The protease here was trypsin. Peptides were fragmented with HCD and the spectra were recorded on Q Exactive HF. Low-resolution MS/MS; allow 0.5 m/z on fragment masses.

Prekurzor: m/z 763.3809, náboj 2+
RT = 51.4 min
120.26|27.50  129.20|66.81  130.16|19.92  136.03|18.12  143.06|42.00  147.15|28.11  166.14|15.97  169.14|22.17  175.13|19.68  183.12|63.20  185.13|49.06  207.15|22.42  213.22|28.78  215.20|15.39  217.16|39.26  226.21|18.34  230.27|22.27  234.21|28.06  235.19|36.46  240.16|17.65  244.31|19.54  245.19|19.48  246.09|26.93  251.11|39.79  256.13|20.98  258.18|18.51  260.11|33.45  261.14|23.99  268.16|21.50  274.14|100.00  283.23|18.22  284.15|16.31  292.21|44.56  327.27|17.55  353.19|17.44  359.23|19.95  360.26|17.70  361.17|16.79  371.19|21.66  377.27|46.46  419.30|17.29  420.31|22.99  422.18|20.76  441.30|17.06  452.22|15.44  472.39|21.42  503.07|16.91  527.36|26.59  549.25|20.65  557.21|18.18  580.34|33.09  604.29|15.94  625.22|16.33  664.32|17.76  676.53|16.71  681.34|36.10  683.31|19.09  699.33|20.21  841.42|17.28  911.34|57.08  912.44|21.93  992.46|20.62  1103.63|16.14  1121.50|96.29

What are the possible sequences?
FSGIPITETGTMGSK [very strong, 99%]

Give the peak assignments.
147.15 → y1+ +K
234.21 → y2+ +S
422.18 → y4+ +MG
580.34 → y6+ +GT
681.34 → y7+ +T
911.34 → y9+ +TE
1121.50 → y11+ +PI
235.19 → b2+ +FS
292.21 → b3+ +G
129.20 → y1-H2O+
664.32 → y7-NH3+
1103.63 → y11-H2O+
217.16 → b2-H2O+
274.14 → b3-H2O+
207.15 → a2+
377.27 → a4+
912.44 → y9+ isotope

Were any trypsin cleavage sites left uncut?
Missed sites: 0.